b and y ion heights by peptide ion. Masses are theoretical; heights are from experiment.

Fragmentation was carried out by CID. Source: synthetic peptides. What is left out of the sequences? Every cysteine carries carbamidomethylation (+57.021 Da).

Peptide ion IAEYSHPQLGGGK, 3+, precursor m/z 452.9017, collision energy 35
147.113 [2] y1
185.128 [151] b2
204.134 [4] y2
216.134 [1] y5²⁺
261.156 [1] y3
314.171 [21] b3
318.177 [8] y4
328.690 [57] y7²⁺
351.166 [7] b6²⁺
397.219 [25] y8²⁺
399.693 [5] b7²⁺
431.261 [17] y5
440.735 [424] y9²⁺
477.234 [10] b4
520.264 [6] b9²⁺
522.267 [254] y10²⁺
559.320 [1] y6
564.266 [2] b5
586.788 [999] y11²⁺
605.796 [4] b12²⁺
622.307 [864] y12²⁺
656.373 [33] y7
701.325 [17] b6
793.432 [5] y8
880.464 [2] y9
926.437 [1] b8

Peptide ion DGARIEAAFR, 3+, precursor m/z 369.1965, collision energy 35
161.597 [10] y2²⁺
173.056 [134] b2
175.119 [66] y1
197.116 [141] y3²⁺
232.634 [258] y4²⁺
244.093 [54] b3
257.143 [44] b5²⁺
297.156 [28] y5²⁺
322.187 [882] y2
353.698 [50] y6²⁺
393.224 [624] y3
400.194 [53] b4
431.748 [249] y7²⁺
464.262 [803] y4
466.235 [21] b9²⁺
467.267 [999] y8²⁺
495.778 [313] y9²⁺
513.278 [63] b5
593.304 [60] y5
642.321 [74] b6
706.388 [11] y6
713.358 [31] b7
784.395 [2] b8

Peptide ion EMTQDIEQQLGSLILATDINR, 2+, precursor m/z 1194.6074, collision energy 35
402.246 [78] y3
490.197 [9] b4
517.273 [253] y4
558.325 [26] y10²⁺
605.224 [17] b5
618.321 [343] y5
643.377 [24] y12²⁺
689.358 [475] y6
707.407 [36] y13²⁺
718.308 [54] b6
771.436 [27] y14²⁺
802.442 [999] y7
847.350 [112] b7
892.499 [31] y16²⁺
915.526 [368] y8
975.409 [89] b8
1028.610 [186] y9
1064.566 [259] y19²⁺
1103.467 [90] b9
1115.642 [190] y10
1130.086 [64] y20²⁺
1172.663 [545] y11
1216.551 [97] b10
1273.573 [54] b11
1285.747 [234] y12
1360.605 [77] b12
1413.806 [117] y13
1473.689 [56] b13
1541.865 [70] y14
1586.773 [202] b14
1670.907 [90] y15
1699.857 [52] b15
1770.894 [88] b16
1783.991 [14] y16
1871.942 [17] b17
1899.018 [8] y17
1986.969 [4] b18

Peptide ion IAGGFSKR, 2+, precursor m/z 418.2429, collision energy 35
175.119 [93] y1
185.128 [228] b2
242.150 [31] b3
269.161 [29] y4²⁺
297.672 [33] y5²⁺
299.171 [38] b4
303.214 [30] y2
326.182 [966] y6²⁺
331.187 [22] b7²⁺
361.701 [999] y7²⁺
390.246 [447] y3
446.240 [38] b5
533.272 [6] b6
537.314 [68] y4
594.336 [79] y5
651.357 [844] y6
661.367 [31] b7
722.394 [207] y7

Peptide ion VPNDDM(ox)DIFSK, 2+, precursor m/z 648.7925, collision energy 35
197.128 [8] b2
234.145 [21] y2
311.171 [4] b3
378.683 [1] y6²⁺
381.213 [63] y3
426.198 [22] b4
493.710 [4] y8²⁺
494.297 [88] y4
541.225 [36] b5
550.732 [35] y9²⁺
599.258 [999] y10²⁺
609.324 [14] y5
688.261 [4] b6
756.360 [42] y6
803.288 [80] b7
871.387 [46] y7
916.372 [29] b8
986.414 [48] y8
1063.440 [21] b9
1100.456 [112] y9
1150.472 [7] b10
1197.509 [16] y10

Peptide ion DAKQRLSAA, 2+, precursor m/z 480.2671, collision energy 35
161.092 [26] y2
187.071 [39] b2
222.116 [7] b4²⁺
248.124 [22] y3
259.158 [1] y5²⁺
300.167 [8] b5²⁺
315.166 [24] b3
323.188 [3] y6²⁺
356.709 [27] b6²⁺
361.208 [27] y4
387.235 [604] y7²⁺
400.225 [102] b7²⁺
422.754 [999] y8²⁺
435.743 [327] b8²⁺
443.225 [64] b4
517.309 [155] y5
599.326 [48] b5
645.368 [414] y6
712.410 [74] b6
773.463 [49] y7
799.442 [23] b7
870.479 [5] b8

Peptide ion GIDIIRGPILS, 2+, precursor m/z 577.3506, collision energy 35
171.113 [6] b2
219.134 [81] y2
286.140 [54] b3
321.700 [1] y6²⁺
332.218 [1] y3
363.219 [1] b7²⁺
378.242 [1] y7²⁺
399.224 [68] b4
411.745 [11] b8²⁺
429.271 [36] y4
434.784 [6] y8²⁺
468.287 [196] b9²⁺
486.292 [151] y5
492.298 [35] y9²⁺
512.308 [67] b5
524.829 [999] b10²⁺
548.840 [7] y10²⁺
642.393 [130] y6
668.409 [221] b6
725.430 [54] b7
755.477 [162] y7
822.483 [21] b8
868.561 [33] y8
935.567 [465] b9
983.588 [84] y9
1048.651 [18] b10
1096.672 [1] y10

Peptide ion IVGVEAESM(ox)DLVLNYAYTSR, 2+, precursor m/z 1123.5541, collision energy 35
363.199 [94] y3
498.292 [47] b5
526.262 [227] y4
569.329 [28] b6
597.299 [310] y5
600.325 [10] y10²⁺
698.372 [66] b7
731.356 [18] y12²⁺
760.362 [323] y6
785.404 [17] b8
874.405 [729] y7
932.439 [76] b9
939.433 [39] y16²⁺
987.489 [999] y8
988.967 [372] y17²⁺
1017.478 [94] y18²⁺
1047.466 [146] b10
1067.012 [27] y19²⁺
1086.558 [371] y9
1160.550 [157] b11
1199.642 [104] y10
1259.619 [421] b12
1314.669 [150] y11
1372.703 [223] b13
1461.704 [70] y12
1486.746 [112] b14
1548.736 [230] y13
1649.809 [144] b15
1677.779 [52] y14
1720.846 [121] b16
1748.816 [135] y15
1877.859 [73] y16
1883.910 [96] b17
1984.957 [35] b18

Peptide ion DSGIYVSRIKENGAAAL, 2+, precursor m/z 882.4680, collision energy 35
260.088 [15] b3
274.176 [6] y3
345.213 [80] y4
373.172 [73] b4
387.211 [4] y8²⁺
402.235 [12] y5
496.264 [25] b9²⁺
516.278 [19] y6
536.235 [83] b5
560.311 [5] b10²⁺
565.320 [11] y11²⁺
614.854 [31] y12²⁺
635.304 [86] b6
645.320 [58] y7
681.854 [35] b12²⁺
696.386 [118] y13²⁺
710.365 [42] b13²⁺
722.336 [43] b7
745.884 [48] b14²⁺
752.928 [45] y14²⁺
773.415 [134] y8
781.402 [141] b15²⁺
781.438 [141] y15²⁺
816.921 [386] b16²⁺
824.954 [999] y16²⁺
886.499 [5] y9
991.521 [344] b9
1042.600 [43] y10
1119.616 [342] b10
1129.632 [159] y11
1228.701 [71] y12
1248.658 [164] b11
1362.701 [71] b12
1391.764 [102] y13
1419.723 [7] b13
1490.760 [15] b14
1504.848 [11] y14
1561.797 [5] b15
1561.870 [5] y15

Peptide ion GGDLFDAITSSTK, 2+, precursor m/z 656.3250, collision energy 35
230.077 [61] b3
248.160 [41] y2
335.193 [181] y3
343.161 [110] b4
354.200 [26] y7²⁺
422.225 [173] y4
485.248 [49] y9²⁺
490.230 [188] b5
523.272 [402] y5
599.304 [190] y11²⁺
605.257 [229] b6
627.814 [999] y12²⁺
636.356 [200] y6
676.294 [85] b7
707.393 [134] y7
789.378 [236] b8
822.420 [451] y8
890.425 [140] b9
969.489 [409] y9
977.457 [153] b10
1064.490 [56] b11
1082.573 [37] y10
1165.537 [66] b12
1197.600 [5] y11

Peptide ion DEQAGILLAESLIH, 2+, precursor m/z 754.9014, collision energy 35
245.077 [23] b2
269.161 [40] y2
373.135 [77] b3
382.245 [125] y3
444.173 [111] b4
448.266 [3] y8²⁺
469.277 [316] y4
501.194 [72] b5
504.808 [1] y9²⁺
533.319 [1] y10²⁺
598.320 [445] y5
614.278 [461] b6
632.867 [164] y12²⁺
669.357 [717] y6
697.388 [11] y13²⁺
727.362 [342] b7
782.441 [543] y7
840.446 [465] b8
895.525 [999] y8
911.483 [382] b9
1008.609 [110] y9
1040.526 [279] b10
1065.630 [326] y10
1127.558 [150] b11
1136.667 [145] y11
1240.642 [18] b12
1264.726 [12] y12
1353.726 [60] b13

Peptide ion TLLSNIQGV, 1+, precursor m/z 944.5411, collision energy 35
303.166 [43] y3
328.223 [33] b3
415.255 [24] b4
416.250 [58] y4
529.298 [159] b5
530.293 [75] y5
617.325 [204] y6
642.382 [999] b6
730.409 [337] y7
770.441 [543] b7
827.462 [246] b8
843.493 [8] y8